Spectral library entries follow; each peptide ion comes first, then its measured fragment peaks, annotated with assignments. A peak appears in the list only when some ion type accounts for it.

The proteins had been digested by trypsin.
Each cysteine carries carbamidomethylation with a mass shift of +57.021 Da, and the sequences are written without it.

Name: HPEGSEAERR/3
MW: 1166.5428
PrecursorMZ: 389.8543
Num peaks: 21
166.117 32 y2²⁺
175.116 116 y1
199.107 74 internal PE-CO
227.104 43 internal PE
235.118 54 b2
331.225 43 y2
346.143 40 b3-H2O
383.853 107 p-H2O³⁺
384.197 75 p-NH3³⁺
507.240 64 y9-NH3²⁺
514.273 84 y4-NH3
637.278 53 b6
643.326 32 y5-NH3
730.361 43 y6-NH3
787.384 118 y7-NH3
804.390 64 y7
837.346 32 b8
916.390 43 y8-NH3
933.438 129 y8
1030.500 705 y9
1167.555 999 p
Estimated confidence: near certain

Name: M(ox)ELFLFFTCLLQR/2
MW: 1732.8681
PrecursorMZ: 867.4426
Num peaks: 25
249.095 97 a2
259.078 75 b2-H2O
277.084 150 b2
326.172 97 b3-CH4SO
362.175 44 a3
390.173 548 b3
519.239 43 b4-H2O
529.346 43 y4
537.227 129 b4
622.326 65 a5
650.325 118 b5
689.366 171 y5
769.402 65 a6
790.432 290 y6
797.400 86 b6
937.498 589 y7
944.435 85 b7
1084.571 999 y8
1187.501 33 b9-H2O
1197.649 508 y9
1318.661 43 b10
1344.705 644 y10
1431.715 32 b11
1457.810 194 y11
1586.892 32 y12
Estimated confidence: near certain

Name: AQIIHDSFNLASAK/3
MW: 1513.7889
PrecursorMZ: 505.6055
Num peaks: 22
120.082 174 imm(F)
129.104 220 y1-H2O
183.078 304 b2-NH3
200.103 428 b2
253.096 478 internal HD
295.176 130 b3-H2O
374.207 132 b7-H2O²⁺
376.224 306 y4
499.934 174 p-NH3³⁺
545.278 999 y10²⁺
601.806 260 y11²⁺
603.362 306 y6
713.370 91 y13-H2O²⁺
713.881 306 y13-NH3²⁺
750.409 174 y7
837.442 352 y8
895.430 88 b8-NH3
912.465 130 b8
952.465 475 y9
953.481 88 y9 iso1
1089.531 220 y10
1315.724 607 y12
Estimated confidence: near certain